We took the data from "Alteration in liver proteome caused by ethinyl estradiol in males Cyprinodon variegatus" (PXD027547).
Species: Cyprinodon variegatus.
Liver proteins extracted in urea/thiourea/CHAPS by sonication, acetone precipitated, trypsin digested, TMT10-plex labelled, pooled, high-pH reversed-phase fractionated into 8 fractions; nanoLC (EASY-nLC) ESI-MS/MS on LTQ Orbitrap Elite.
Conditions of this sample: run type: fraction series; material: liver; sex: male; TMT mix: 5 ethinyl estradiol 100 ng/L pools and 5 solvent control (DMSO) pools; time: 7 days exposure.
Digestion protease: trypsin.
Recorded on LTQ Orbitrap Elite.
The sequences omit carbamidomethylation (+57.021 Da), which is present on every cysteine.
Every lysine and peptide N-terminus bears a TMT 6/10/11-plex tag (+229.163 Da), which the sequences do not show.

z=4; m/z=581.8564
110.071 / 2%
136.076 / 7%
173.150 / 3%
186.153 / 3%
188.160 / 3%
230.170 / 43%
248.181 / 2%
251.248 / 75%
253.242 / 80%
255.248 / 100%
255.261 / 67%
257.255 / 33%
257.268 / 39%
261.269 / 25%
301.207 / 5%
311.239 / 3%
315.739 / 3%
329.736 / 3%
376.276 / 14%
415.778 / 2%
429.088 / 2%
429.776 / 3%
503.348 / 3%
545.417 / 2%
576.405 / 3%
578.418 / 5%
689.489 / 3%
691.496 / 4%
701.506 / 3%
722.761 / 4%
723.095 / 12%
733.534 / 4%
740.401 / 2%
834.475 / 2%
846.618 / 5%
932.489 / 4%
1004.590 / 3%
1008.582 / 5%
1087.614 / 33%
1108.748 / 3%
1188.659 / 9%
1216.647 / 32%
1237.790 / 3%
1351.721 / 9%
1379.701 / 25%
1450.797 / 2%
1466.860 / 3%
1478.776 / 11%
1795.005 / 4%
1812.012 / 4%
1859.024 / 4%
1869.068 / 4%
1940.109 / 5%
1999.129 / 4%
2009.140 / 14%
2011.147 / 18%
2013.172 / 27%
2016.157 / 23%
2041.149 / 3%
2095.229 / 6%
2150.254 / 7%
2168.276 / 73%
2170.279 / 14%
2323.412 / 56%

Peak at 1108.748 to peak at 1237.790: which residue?
The gap comes to 129.042. The residue that fits is glutamate (E), residue mass 129.043.

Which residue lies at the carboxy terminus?
That is lysine (K).

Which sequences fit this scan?
AKAEGGDEYVIKK [0.99]

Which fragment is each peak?
376.276 is y1, 733.534 is y2, 846.618 is y3, 1108.748 is y5, 1237.790 is y6, 1466.860 is y9, 301.207 is b1, 329.736 is b2++, 429.776 is b4++, 1087.614 is b7, 1216.647 is b8, 1478.776 is b10, 701.506 is a3, 1188.659 is a8, 1450.797 is a10, 136.076 is imm. Y, 230.170 is intact tag